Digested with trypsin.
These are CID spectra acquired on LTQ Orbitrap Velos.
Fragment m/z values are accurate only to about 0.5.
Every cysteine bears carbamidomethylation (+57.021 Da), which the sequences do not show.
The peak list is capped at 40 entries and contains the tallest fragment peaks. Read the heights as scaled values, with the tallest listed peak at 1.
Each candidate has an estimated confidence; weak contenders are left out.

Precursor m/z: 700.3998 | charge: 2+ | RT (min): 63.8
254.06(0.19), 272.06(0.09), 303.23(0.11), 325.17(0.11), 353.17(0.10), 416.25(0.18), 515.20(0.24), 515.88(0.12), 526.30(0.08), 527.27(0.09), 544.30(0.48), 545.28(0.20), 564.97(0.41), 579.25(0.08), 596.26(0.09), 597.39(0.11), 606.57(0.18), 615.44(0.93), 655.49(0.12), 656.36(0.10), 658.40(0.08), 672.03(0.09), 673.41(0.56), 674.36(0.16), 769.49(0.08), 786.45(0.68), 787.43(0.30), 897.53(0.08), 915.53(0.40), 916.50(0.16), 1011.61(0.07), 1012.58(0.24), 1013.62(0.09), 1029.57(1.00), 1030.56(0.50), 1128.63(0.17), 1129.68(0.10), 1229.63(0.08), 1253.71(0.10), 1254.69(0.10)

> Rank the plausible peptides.
  GLTVNELEQLRK - 0.99

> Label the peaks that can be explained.
- 254.06: b3-H2O+
- 272.06: b3+
- 303.23: y2+
- 353.17: b4-H2O+
- 416.25: y3+
- 515.20: y8++
- 526.30: y4-H2O+
- 527.27: y4-NH3+
- 544.30: y4+
- 545.28: y4+ 13C
- 564.97: y9++
- 596.26: b6-H2O+
- 597.39: b6-NH3+
- 606.57: y10-H2O++
- 615.44: y10++
- 672.03: y11++
- 673.41: y5+
- 674.36: y5+ 13C
- 769.49: y6-NH3+
- 786.45: y6+
- 787.43: y6+ 13C
- 897.53: y7-H2O+
- 915.53: y7+
- 916.50: y7+ 13C
- 1011.61: y8-H2O+
- 1012.58: y8-NH3+
- 1013.62: y8-NH3+ 13C
- 1029.57: y8+
- 1030.56: y8+ 13C
- 1128.63: y9+
- 1129.68: y9+ 13C
- 1229.63: y10+
- 1253.71: b11+
- 1254.69: b11+ 13C

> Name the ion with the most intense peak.
m/z 1029.57 represents y8+, namely the last 8 residues (NELEQLRK), charge 1+.

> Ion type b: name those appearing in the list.
b3 and b11.

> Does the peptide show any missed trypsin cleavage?
After R11; 1 in total.

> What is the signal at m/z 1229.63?
The peak at m/z 1229.63 is the ion y10+, which here means the last 10 residues (TVNELEQLRK), charge 1+.